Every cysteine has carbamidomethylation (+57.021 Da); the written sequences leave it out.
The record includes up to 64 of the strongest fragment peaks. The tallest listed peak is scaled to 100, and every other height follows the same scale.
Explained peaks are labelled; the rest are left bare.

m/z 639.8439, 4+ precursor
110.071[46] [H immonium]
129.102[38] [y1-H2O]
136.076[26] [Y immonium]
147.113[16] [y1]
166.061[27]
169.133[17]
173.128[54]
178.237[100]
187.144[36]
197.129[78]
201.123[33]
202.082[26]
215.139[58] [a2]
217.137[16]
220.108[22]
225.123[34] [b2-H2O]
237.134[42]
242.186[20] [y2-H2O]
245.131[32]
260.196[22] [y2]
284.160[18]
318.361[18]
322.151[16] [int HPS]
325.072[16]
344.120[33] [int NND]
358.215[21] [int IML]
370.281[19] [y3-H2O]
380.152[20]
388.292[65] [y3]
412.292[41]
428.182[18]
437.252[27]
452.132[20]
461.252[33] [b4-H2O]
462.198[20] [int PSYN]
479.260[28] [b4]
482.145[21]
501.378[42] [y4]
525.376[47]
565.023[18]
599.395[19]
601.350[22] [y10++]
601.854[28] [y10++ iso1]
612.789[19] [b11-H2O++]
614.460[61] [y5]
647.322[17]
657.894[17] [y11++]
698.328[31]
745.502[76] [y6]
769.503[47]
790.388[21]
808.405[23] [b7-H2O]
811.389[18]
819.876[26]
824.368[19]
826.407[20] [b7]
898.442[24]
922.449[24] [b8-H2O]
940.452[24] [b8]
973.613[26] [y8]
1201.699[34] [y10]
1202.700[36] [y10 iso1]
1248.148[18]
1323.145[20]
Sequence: [Acetyl]-SIVHPSYNSNTLNNDIMLIKLK (55%); or anything else (45%)
Precursor neutral mass: 2555.346 Da

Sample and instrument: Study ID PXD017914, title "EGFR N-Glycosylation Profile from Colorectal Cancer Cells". The sample was taken from Homo sapiens. Experimental condition: material: EGFR immunoprecipitate from colorectal cancer cells (in-gel digest); extract: EGFR immunoprecipitation, ~170 kDa gel band. Peptides were produced with trypsin as the protease. Instrument: Orbitrap Fusion, HCD.